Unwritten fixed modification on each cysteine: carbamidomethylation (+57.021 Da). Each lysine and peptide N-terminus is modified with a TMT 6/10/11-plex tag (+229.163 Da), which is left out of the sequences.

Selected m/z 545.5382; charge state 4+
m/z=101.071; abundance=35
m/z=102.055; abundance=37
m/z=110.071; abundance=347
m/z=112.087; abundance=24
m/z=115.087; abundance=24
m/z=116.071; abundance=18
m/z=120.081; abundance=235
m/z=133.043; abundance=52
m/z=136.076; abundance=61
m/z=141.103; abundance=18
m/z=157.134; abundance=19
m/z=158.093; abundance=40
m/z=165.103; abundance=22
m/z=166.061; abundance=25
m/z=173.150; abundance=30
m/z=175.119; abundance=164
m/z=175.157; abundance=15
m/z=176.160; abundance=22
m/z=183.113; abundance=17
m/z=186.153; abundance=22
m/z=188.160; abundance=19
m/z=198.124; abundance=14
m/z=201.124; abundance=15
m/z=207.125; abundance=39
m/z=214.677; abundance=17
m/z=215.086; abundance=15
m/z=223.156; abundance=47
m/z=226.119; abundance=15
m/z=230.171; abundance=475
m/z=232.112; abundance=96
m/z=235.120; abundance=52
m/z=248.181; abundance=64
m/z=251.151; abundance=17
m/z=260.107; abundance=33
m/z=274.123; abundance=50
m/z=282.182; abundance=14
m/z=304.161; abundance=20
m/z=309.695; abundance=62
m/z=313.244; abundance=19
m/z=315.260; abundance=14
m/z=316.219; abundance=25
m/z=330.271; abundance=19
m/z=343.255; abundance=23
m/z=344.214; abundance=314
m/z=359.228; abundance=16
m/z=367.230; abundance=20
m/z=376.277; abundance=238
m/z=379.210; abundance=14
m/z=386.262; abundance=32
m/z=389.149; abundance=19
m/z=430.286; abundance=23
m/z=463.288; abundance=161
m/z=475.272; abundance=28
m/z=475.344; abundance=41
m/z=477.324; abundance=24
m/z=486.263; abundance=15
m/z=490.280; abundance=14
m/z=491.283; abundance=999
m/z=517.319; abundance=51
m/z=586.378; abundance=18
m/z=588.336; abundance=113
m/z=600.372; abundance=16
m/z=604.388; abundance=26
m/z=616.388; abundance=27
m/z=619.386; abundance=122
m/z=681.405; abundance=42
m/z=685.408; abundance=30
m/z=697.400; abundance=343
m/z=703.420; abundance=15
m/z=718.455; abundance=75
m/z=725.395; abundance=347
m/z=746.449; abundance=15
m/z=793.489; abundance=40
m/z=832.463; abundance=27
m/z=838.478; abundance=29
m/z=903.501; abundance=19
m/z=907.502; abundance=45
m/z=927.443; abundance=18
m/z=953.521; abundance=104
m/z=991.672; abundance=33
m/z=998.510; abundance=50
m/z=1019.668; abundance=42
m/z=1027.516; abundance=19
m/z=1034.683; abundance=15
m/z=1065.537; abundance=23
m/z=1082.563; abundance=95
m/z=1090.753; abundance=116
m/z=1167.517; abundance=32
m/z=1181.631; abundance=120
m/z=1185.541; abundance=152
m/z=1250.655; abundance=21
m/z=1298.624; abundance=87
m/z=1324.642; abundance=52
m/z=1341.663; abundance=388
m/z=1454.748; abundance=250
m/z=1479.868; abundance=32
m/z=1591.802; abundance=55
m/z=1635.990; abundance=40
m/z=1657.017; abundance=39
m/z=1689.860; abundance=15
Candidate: NFPHICVECGKGFR - high
Precursor error: +0.2 ppm; Explained intensity: 71%; Bond coverage: 11 of 13; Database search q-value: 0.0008; Order not shown by the fragments: G10-K11, G12-F13
Peak identities: 491.283 is b(2)+, 230.171 is whole tag, 1341.663 is y(9)+, 725.395 is b(4)+, 110.071 is Imm-H, 697.400 is a(4)+, 344.214 is b(1)+, 1454.748 is y(10)+, 120.081 is Imm-F, 175.119 is y(1)+, 463.288 is a(2)+, 1181.631 is y(8)+, 588.336 is b(3)+, 953.521 is y(6)+, 232.112 is int. CV-CO, 1082.563 is y(7)+, 718.455 is y(4)-H2O+, 1591.802 is y(11)+, 133.043 is Imm-C(cam), 1324.642 is y(9)-NH3+, 235.120 is int. PH, 998.510 is b(6)+, 274.123 is int. IC, 223.156 is int. HI-CO, 158.093 is y(1)-NH3+, 793.489 is y(5)+, 207.125 is int. PH-CO, 102.055 is Imm-E, 260.107 is int. CV, 838.478 is b(5)+, 316.219 is a(1)+, 112.087 is Imm-R-NH3, 1065.537 is y(7)-NH3+, 389.149 is int. CVE, 251.151 is int. HI, 379.210 is y(3)+

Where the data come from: Biological source: Homo sapiens. Experimental condition: strain: iPSC line with NKX2-1 GFP and SFTPC tdTomato reporters; material: iPSC-derived alveolar epithelial type 2 cells; genotype: doxycycline-inducible KRAS G12D in AAVS1; extract: whole proteome; tmt mix: doxycycline vs vehicle. The protease here was trypsin. What were the spectra measured on? Q Exactive HF-X. The software merged each recognised isotope cluster into one peak at charge 1.